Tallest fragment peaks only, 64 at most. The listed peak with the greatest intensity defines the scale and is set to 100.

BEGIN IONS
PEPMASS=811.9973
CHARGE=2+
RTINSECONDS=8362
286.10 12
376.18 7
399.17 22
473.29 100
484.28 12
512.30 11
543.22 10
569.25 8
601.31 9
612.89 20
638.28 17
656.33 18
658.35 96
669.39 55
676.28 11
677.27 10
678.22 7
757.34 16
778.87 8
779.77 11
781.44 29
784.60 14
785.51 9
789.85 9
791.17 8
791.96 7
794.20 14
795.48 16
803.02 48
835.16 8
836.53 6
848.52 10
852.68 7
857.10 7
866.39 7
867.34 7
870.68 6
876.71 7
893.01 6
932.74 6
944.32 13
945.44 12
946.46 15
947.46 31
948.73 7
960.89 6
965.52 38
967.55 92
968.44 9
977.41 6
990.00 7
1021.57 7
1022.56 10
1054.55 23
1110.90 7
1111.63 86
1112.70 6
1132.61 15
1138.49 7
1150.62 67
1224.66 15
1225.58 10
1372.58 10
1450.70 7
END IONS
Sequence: WVLIGSPLVGQPK(+229.16) [0.99]
PTMs: a TMT 6/10/11-plex tag on K13
Precursor error: +2.6 ppm
Backbone bonds with an ion: 10 of 12
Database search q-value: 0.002
From protein: Integrin alpha-1 (ITGA1, P56199)
Location: 61-73
Taxon: Homo sapiens
Precursor neutral mass: 1621.980 Da
What each peak is: {"b2": 286.10, "y1": 376.18, "b3": 399.17, "y2": 473.29, "a4 or y7^2": 484.28, "b4": 512.30, "b5": 569.25, "y3": 601.31, "y10^2": 612.89, "b6-H2O": 638.28, "b6": 656.33, "y4": 658.35, "y11^2": 669.39, "y5": 757.34, "p-H2O^2": 803.02, "b8-H2O": 848.52, "b8": 866.39, "b9-H2O": 947.46, "b9": 965.52, "y7": 967.55, "y7+i": 968.44, "b10": 1022.56, "y8": 1054.55, "y9": 1111.63, "y9+i": 1112.70, "b11-H2O": 1132.61, "b11": 1150.62, "y10": 1224.66, "y10+i": 1225.58}

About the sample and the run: The specimen is from Homo sapiens. Enzyme: trypsin. Fragmentation was carried out by CID, with Orbitrap Fusion as the instrument. The fragment scans are low resolution (about ±0.5 m/z).